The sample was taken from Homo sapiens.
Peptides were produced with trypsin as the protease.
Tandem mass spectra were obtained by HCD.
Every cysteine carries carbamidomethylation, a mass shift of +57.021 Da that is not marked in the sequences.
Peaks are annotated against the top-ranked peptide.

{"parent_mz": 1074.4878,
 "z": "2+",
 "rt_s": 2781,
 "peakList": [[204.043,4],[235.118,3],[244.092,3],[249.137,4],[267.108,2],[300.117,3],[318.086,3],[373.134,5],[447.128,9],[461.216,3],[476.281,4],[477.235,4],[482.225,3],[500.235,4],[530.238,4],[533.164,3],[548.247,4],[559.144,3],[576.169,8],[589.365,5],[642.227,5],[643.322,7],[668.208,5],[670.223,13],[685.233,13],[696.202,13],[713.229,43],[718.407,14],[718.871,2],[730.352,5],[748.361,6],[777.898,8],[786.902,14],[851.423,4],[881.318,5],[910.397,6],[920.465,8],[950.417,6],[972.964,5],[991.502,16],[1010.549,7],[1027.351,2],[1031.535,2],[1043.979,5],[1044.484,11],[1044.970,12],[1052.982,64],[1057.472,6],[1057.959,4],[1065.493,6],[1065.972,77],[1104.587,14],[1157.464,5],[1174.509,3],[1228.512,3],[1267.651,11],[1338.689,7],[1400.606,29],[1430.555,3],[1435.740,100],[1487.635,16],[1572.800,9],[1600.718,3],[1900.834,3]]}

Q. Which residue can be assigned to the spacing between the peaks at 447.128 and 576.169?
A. Gap 129.041: glutamate (E), residue mass 129.043.

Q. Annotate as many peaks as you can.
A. 204.04 b1; 235.12 int. HP; 244.09 int. NE; 267.11 int. EH; 318.09 b2; 373.13 int. NEE; 447.13 b3; 476.28 y4; 559.14 b4-17; 576.17 b4; 589.37 y5; 685.23 a5; 696.20 b5-17; 713.23 b5; 718.41 y6; 777.90 y14-18^2; 786.90 y14^2; 851.42 y15^2; 881.32 b7; 920.47 y8; 972.96 y17^2; 991.50 y9; 1027.35 b8-17; 1065.97 precursor-17^2; 1104.59 y10; 1157.46 b9; 1228.51 b10; 1267.65 y11; 1338.69 y12; 1430.56 b12; 1435.74 y13; 1572.80 y14

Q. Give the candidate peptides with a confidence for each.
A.
- (carb)-CNEEHPAYLASDEITTVR	99%

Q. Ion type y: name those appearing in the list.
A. y4, y5, y6, y8, y9, y10, y11, y12, y13, y14, y15 and y17.

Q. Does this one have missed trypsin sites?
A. Zero.

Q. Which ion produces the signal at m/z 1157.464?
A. m/z 1157.464, ion b9, the first 9 residues (CNEEHPAYL), charge 1+.